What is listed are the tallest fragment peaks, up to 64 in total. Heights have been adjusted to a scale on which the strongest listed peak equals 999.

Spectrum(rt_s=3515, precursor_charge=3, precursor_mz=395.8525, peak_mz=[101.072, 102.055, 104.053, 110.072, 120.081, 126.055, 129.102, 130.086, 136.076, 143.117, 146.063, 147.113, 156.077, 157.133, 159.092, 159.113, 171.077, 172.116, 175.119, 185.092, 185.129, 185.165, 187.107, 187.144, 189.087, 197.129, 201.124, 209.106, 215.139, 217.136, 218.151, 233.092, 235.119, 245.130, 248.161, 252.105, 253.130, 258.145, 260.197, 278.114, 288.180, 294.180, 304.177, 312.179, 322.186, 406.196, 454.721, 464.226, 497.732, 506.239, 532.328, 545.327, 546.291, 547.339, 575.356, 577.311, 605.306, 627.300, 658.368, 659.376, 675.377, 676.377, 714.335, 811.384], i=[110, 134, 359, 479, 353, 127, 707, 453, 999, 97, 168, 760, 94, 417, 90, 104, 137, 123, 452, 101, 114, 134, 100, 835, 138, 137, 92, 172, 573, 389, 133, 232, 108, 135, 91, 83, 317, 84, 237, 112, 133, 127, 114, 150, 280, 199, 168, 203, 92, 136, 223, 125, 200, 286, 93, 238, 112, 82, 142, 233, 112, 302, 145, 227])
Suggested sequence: YNPPSWEHR (prob. 0.99)
Chemical formula: C54H72N16O15 | Calculated monoisotopic mass: 1184.5363 Da | Share of listed intensity explained: 22% | Bonds covered: 6 of 8 | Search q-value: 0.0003 | Organism: Homo sapiens | Precursor neutral mass: 1184.536 Da | Stretches of unproven order: Y1-N2, W6-E7
Identified fragments: 102.055 is Imm-E; 110.072 is Imm-H; 136.076 is Imm-Y; 159.092 is Imm-W; 175.119 is y(1); 278.114 is b(2); 312.179 is y(2); 406.196 is y(6)++; 454.721 is y(7)++; 627.300 is y(4); 714.335 is y(5); 811.384 is y(6)

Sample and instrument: Organism: Homo sapiens. Conditions of this sample: material: brain tissue; clinical group: idiopathic Parkinson's disease. The proteins underwent trypsin digestion. Recorded with HCD fragmentation (instrument: Q Exactive HF).